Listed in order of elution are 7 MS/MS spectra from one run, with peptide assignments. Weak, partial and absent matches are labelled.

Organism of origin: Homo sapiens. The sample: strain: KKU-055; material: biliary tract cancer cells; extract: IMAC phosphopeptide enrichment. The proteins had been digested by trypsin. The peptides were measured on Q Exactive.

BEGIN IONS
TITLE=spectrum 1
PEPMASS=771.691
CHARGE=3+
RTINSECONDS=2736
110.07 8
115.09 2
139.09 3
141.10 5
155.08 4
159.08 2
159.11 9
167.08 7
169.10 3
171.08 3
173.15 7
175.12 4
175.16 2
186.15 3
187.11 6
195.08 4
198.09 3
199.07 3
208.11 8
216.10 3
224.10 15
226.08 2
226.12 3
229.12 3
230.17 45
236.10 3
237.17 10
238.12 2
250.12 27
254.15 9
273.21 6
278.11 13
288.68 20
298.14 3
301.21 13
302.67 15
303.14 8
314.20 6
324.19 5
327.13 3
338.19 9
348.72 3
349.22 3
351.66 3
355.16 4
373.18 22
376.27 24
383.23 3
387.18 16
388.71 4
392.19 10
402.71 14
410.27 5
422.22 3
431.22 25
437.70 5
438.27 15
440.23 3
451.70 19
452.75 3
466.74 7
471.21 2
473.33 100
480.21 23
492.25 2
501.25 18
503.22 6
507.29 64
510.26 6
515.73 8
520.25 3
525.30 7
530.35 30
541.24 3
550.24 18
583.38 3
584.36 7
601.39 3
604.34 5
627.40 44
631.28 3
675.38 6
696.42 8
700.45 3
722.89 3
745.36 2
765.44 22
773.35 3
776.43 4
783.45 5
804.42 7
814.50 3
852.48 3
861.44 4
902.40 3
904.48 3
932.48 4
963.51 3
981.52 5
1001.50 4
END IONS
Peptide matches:
#1 [TMT6plex]-AHS[Phospho]PAEGASVESSS[Phospho]PGPK[TMT6plex] (prob. 95%)
Calculated mass: 2312.0493 Da
Intensity explained: 68%
Bonds covered: 12 of 17
Fragment annotation: 110.07 [imm. H]; 141.10 [internal PA-CO]; 155.08 [internal PG]; 159.08 [internal AS]; 159.11 [internal SV-CO]; 169.10 [internal PA]; 187.11 [internal SV]; 198.09 [internal GAS-H2O]; 216.10 [internal GAS]; 229.12 [internal VE]; 230.17 [intact tag]; 237.17 [y2^2]; 254.15 [b3-H3PO4^2]; 273.21 [a1]; 298.14 [internal PAE]; 301.21 [b1]; 302.67 [b4-H3PO4^2]; 303.14 [b3^2]; 314.20 [y4^2]; 338.19 [b5-H3PO4^2]; 348.72 [y5-H3PO4^2]; 351.66 [b4^2]; 355.16 [internal PAEG]; 376.27 [y1]; 387.18 [b5^2]; 402.71 [b6-H3PO4^2]; 410.27 [a2]; 431.22 [b7-H3PO4^2]; 438.27 [b2]; 451.70 [b6^2]; 466.74 [b8-H3PO4^2]; 471.21 [b7-H2O^2]; 473.33 [y2]; 480.21 [b7^2]; 507.29 [b3-H3PO4]; 510.26 [b9-H3PO4^2]; 515.73 [b8^2]; 530.35 [y3]; 550.24 [b9-H2O^2]; 604.34 [b4-H3PO4]; 627.40 [y4]; 675.38 [b5-H3PO4]; 696.42 [y5-H3PO4]; 745.36 [a5]; 773.35 [b5]; 783.45 [y6-H3PO4]; 804.42 [b6-H3PO4]; 861.44 [b7-H3PO4]; 902.40 [b6]; 932.48 [b8-H3PO4]

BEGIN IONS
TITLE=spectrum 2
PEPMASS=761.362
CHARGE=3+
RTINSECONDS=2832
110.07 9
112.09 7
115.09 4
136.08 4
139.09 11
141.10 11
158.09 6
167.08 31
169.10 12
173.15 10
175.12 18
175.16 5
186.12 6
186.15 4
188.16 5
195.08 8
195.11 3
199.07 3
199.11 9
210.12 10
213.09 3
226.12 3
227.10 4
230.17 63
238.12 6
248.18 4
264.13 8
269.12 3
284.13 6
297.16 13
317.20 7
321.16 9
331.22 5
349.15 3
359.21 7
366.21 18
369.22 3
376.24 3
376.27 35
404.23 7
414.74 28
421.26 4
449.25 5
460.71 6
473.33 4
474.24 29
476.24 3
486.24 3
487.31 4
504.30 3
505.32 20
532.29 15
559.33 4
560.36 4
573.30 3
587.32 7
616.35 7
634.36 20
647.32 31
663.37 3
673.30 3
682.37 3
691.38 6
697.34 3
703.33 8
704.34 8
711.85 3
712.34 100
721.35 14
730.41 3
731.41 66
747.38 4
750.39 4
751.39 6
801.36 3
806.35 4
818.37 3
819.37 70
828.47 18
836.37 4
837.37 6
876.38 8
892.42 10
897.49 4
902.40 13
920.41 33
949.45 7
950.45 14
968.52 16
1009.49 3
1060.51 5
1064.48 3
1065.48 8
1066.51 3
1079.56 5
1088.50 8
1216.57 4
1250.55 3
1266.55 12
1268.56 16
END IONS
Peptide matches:
#1 [TMT6plex]-SSQDGDTPAQAS[Phospho]PPEEK[TMT6plex] (prob. 90%)
Calculated mass: 2281.0517 Da
Intensity explained: 53%
Bonds covered: 14 of 16
Fragment annotation: 141.10 [internal PA-CO]; 169.10 [internal PA]; 195.11 [internal PP]; 199.11 [internal TP]; 227.10 [internal PE]; 230.17 [intact tag]; 297.16 [internal PAQ]; 317.20 [b1]; 366.21 [y4^2]; 376.24 [a2]; 376.27 [y1]; 404.23 [b2]; 414.74 [y5^2]; 449.25 [y6-H3PO4^2]; 487.31 [y2-H2O]; 504.30 [a3]; 505.32 [y2]; 532.29 [b3]; 616.35 [y3-H2O]; 634.36 [y3]; 647.32 [b4]; 704.34 [b5]; 731.41 [y4]; 801.36 [b6-H2O]; 819.37 [b6]; 828.47 [y5]; 892.42 [a7]; 897.49 [y6-H3PO4]; 902.40 [b7-H2O]; 920.41 [b7]; 968.52 [y7-H3PO4]; 1060.51 [a9]; 1066.51 [y7]; 1088.50 [b9]; 1216.57 [b10]

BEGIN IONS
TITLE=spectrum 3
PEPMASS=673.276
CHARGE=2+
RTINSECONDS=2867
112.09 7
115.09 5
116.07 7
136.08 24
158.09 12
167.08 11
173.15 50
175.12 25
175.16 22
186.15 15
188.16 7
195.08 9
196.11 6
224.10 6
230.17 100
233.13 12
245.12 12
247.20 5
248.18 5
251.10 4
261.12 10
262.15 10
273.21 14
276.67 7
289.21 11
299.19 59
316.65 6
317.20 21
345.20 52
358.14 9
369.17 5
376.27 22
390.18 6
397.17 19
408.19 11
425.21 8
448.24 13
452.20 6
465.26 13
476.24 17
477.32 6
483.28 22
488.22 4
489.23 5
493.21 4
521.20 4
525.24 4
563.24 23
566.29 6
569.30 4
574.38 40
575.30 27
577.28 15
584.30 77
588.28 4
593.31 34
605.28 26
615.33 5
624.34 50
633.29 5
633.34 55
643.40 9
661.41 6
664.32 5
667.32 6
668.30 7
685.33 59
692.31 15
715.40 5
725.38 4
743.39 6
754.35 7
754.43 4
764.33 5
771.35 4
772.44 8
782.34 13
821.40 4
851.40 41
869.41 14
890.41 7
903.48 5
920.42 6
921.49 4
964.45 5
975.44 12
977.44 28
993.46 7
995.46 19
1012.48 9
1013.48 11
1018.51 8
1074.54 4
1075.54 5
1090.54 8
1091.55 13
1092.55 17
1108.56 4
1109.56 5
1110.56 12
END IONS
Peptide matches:
#1 [TMT6plex]-S[Phospho]PS[Phospho]PYYSR (prob. 99%)
Calculated mass: 1344.5355 Da
Intensity explained: 25%
Bonds covered: 6 of 7
Fragment annotation: 112.09 [imm. R-NH3]; 136.08 [imm. Y]; 158.09 [y1-NH3]; 175.12 [y1]; 230.17 [intact tag]; 245.12 [y2-NH3]; 262.15 [y2]; 369.17 [a1]; 397.17 [b1]; 408.19 [y3-NH3]; 425.21 [y3]; 563.24 [b3-H3PO4]; 588.28 [y4]; 667.32 [y5-H2O]; 668.30 [y5-NH3]; 685.33 [y5]; 754.35 [y6-H3PO4]; 851.40 [y7-H3PO4]

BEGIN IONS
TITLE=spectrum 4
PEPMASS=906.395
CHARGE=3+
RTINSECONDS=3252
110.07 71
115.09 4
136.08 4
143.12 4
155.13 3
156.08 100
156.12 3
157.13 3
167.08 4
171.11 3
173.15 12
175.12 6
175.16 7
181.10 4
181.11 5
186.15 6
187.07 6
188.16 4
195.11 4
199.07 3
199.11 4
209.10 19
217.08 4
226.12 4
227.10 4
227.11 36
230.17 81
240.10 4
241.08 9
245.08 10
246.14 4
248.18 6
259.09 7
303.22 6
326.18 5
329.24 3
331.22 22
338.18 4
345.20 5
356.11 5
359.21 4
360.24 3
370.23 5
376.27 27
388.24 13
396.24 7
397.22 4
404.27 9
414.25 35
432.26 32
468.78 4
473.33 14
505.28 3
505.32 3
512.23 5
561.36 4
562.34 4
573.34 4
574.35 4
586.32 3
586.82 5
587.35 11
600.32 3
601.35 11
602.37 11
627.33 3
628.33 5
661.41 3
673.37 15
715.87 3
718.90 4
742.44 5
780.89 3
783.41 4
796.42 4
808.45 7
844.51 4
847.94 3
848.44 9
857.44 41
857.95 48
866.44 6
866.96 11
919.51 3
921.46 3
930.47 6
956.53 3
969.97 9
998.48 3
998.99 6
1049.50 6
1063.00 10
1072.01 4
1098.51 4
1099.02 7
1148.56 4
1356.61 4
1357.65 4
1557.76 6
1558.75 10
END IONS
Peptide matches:
#1 [TMT6plex]-TTPPPGRPPAPS[Phospho]S[Phospho]EEEDGEAVAH (prob. 90%)
Calculated mass: 2716.1622 Da
Intensity explained: 44%
Bonds covered: 8 of 22
Fragment annotation: 110.07 [imm. H]; 156.08 [y1]; 209.10 [y2-H2O]; 227.11 [y2]; 230.17 [intact tag]; 303.22 [a1]; 326.18 [y3]; 331.22 [b1]; 397.22 [y4]; 404.27 [a2]; 414.25 [b2-H2O]; 432.26 [b2]; 468.78 [b7^2]; 505.28 [internal PPPGR]; 601.35 [b10^2]; 919.51 [b7-NH3]

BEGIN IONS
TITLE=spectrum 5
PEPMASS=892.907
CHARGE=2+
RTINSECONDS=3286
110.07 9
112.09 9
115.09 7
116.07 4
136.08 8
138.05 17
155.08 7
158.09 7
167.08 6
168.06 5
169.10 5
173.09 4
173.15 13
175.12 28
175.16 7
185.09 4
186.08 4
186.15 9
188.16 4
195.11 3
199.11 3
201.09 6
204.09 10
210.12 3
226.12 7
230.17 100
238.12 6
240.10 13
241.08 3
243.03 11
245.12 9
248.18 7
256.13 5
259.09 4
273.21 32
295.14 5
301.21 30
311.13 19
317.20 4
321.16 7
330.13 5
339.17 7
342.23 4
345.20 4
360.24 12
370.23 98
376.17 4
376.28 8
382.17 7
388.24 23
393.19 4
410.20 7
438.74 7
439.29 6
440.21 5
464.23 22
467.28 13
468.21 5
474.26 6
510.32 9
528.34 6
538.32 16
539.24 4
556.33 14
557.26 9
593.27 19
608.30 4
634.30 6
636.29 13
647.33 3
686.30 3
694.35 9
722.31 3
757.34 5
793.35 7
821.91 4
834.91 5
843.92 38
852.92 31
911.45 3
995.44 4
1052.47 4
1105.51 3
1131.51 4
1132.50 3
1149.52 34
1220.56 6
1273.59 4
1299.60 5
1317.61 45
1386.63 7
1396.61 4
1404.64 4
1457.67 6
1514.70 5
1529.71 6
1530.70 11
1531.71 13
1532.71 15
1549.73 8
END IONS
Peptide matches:
#1 [TMT6plex]-S[Phospho]AAPPS[Phospho]GPPRAPGPH (prob. 80%)
#2 [TMT6plex]-AS[Phospho]APPS[Phospho]GPPRAPGPH (prob. 10%)
These differ by one swap of neighbours.
Fragment annotation for the leading candidate: 110.07 [imm. H]; 112.09 [imm. R-NH3]; 226.12 [internal APG]; 230.17 [intact tag]; 370.23 [b2-H3PO4]; 440.21 [a2]; 468.21 [b2]; 538.32 [b4-H3PO4]; 539.24 [b3]; 608.30 [a4]; 636.29 [b4]; 843.92 [parent-H3PO4^2]; 1052.47 [y10]; 1131.51 [y11-H2O]; 1132.50 [y11-NH3]; 1149.52 [y11]; 1299.60 [y13-H2O]; 1317.61 [y13]; 1457.67 [b12-H2O]; 1514.70 [b13-H2O]; 1532.71 [b13]

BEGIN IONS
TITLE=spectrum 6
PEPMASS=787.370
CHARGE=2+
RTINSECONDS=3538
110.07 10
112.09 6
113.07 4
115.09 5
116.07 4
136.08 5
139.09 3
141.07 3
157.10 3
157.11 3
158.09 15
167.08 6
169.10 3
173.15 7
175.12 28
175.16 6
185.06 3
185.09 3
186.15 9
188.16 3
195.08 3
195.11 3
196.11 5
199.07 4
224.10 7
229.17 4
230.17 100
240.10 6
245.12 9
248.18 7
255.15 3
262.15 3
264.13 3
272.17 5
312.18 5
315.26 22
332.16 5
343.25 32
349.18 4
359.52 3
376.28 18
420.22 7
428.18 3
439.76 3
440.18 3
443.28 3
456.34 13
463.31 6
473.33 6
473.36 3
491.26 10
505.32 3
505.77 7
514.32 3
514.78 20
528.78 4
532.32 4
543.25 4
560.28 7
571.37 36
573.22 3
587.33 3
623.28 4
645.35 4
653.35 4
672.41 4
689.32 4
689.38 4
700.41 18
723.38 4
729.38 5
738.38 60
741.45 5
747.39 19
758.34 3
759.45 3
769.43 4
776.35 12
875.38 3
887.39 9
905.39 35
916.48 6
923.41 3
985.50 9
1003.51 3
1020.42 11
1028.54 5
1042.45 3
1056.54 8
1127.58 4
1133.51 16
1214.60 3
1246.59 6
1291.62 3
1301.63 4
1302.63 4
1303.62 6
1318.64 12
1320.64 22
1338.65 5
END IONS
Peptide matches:
#1 [TMT6plex]-LLDESES[Phospho]AASSR (prob. 99%)
Calculated mass: 1572.7235 Da
Intensity explained: 58%
Bonds covered: 10 of 11
Fragment annotation: 112.09 [imm. R-NH3]; 157.11 [y1-H2O]; 158.09 [y1-NH3]; 175.12 [y1]; 230.17 [intact tag]; 245.12 [y2-NH3]; 262.15 [y2]; 315.26 [a1]; 332.16 [y3-NH3]; 343.25 [b1]; 349.18 [y3]; 420.22 [y4]; 456.34 [b2]; 491.26 [y5]; 560.28 [y6-H3PO4]; 571.37 [b3]; 672.41 [a4]; 689.32 [y7-H3PO4]; 700.41 [b4]; 738.38 [parent-H3PO4^2]; 769.43 [b5-H2O]; 776.35 [y8-H3PO4]; 905.39 [y9-H3PO4]; 916.48 [b6]; 985.50 [b7-H3PO4]; 1020.42 [y10-H3PO4]; 1056.54 [b8-H3PO4]; 1127.58 [b9-H3PO4]; 1133.51 [y11-H3PO4]; 1214.60 [b10-H3PO4]; 1301.63 [b11-H3PO4]; 1302.63 [b11-H3PO4 13C]

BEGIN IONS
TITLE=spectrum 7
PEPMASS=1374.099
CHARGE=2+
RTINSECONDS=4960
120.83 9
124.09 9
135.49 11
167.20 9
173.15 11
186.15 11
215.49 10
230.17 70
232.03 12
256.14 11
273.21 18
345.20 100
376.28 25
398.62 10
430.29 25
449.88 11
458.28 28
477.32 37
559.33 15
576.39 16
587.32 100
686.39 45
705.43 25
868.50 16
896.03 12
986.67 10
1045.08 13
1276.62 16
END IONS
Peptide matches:
#1 [TMT6plex]-DIEVLS[Phospho]EDT[Phospho]DYEEDEVTK[TMT6plex] (prob. 50%)
#2 [TMT6plex]-DIEVLS[Phospho]EDTDY[Phospho]EEDEVTK[TMT6plex] (prob. 40%)
#3 [TMT6plex]-DIEVLSEDT[Phospho]DY[Phospho]EEDEVTK[TMT6plex] (prob. 10%)
Same sequence; the site is what is uncertain.
Fragment annotation for the leading candidate: 230.17 [intact tag]; 345.20 [b1]; 376.28 [y1]; 430.29 [a2]; 458.28 [b2]; 477.32 [y2]; 559.33 [a3]; 576.39 [y3]; 587.32 [b3]; 686.39 [b4]; 705.43 [y4]; 868.50 [b6-H3PO4]